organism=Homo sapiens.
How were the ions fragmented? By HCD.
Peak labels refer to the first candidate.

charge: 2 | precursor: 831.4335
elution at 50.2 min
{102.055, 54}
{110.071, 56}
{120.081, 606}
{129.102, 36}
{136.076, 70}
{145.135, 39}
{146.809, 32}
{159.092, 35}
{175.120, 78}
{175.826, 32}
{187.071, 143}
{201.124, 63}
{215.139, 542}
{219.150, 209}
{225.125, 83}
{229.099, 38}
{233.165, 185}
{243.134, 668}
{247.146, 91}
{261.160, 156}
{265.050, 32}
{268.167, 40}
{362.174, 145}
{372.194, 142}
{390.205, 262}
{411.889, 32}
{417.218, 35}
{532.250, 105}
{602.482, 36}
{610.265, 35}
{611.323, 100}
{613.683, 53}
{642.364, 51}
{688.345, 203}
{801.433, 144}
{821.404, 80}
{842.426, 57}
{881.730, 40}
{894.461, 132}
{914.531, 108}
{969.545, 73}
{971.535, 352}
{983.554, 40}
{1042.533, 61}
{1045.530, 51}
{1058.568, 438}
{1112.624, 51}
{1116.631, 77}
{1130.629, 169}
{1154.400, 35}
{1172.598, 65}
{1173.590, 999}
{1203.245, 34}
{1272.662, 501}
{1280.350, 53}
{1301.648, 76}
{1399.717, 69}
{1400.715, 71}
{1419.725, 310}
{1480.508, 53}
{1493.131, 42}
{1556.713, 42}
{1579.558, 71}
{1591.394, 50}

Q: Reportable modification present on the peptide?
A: No modifications to list.

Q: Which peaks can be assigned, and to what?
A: 532.250 y5 | 688.345 y6 +R | 801.433 y7 +L | 914.531 y8 +L | 971.535 y9 +G | 1058.568 y10 +S | 1173.590 y11 +D | 1272.662 y12 +V | 1419.725 y13 +F | 243.134 b2 +EL | 390.205 b3 +F | 1130.629 b10 | 187.071 y2-H2O | 225.125 b2-H2O | 372.194 b3-H2O | 1112.624 b10-H2O | 102.055 a1 | 215.139 a2 | 219.150 internal FV-CO | 229.099 internal PM | 233.165 internal LF-CO | 247.146 internal FV | 261.160 internal LF | 362.174 internal FVD | 120.081 imm(F)

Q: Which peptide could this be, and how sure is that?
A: ELFVDSGLLRPMVEG, very strong